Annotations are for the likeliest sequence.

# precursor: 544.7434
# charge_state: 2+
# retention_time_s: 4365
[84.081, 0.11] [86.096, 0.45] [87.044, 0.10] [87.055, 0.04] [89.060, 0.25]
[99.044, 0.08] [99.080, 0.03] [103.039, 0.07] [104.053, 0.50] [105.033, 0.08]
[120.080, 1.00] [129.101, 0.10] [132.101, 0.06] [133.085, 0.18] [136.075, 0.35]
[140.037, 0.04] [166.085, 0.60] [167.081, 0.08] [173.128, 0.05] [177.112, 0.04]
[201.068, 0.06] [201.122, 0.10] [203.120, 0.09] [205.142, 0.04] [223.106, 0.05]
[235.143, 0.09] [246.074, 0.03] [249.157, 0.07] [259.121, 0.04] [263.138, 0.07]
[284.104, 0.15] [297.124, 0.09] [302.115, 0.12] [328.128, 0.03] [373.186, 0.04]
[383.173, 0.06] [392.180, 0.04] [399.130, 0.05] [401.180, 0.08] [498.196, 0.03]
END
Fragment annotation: 166.085 y1 | 297.124 y2 | 392.180 b3 | 249.157 a2 | 173.128 internal TV-CO | 201.068 internal PC | 201.122 internal TV | 284.104 internal PCT-H2O | 302.115 internal PCT | 86.096 immonium L/I | 104.053 immonium M | 120.080 immonium F | 136.075 immonium Y
Top hit: LYDPCTVMF (favoured, 75%)
Neutral mass: 1087.472 Da

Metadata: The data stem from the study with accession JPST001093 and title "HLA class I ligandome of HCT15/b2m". Sample source (organism): Homo sapiens. The samples were not digested with a protease. Data acquired on Q Exactive.